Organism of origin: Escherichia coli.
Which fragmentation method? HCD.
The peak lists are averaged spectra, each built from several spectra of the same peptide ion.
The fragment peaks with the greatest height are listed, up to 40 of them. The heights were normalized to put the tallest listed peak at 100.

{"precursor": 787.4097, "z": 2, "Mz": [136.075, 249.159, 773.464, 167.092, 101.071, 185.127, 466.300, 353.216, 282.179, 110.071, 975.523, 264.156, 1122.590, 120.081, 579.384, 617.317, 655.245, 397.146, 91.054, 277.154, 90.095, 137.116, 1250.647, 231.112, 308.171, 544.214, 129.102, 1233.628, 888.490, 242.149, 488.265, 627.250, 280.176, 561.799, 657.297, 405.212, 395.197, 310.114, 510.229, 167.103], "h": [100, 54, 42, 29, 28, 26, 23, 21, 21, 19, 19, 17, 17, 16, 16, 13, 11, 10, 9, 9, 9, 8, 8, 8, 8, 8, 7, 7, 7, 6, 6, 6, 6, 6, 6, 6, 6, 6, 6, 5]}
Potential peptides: {"YIQFSDH[Carbamidomethyl]IIAPR[Carbamidomethyl]": "45%", "YIQFSD[Carbamidomethyl]HIIAPR[Carbamidomethyl]": "10%", "none of these": "45%"}
Assignments (top candidate): {"b2": 277.154, "b3": 405.212, "a2": 249.159, "internal IAP": 282.179, "internal SDH[Carbamidomethyl]": 397.146, "internal SDH[Carbamidomethyl]I": 510.229, "internal FSDH[Carbamidomethyl]": 544.214, "imm(Q)": 101.071, "imm(H)": 110.071, "imm(F)": 120.081, "imm(Y)": 136.075}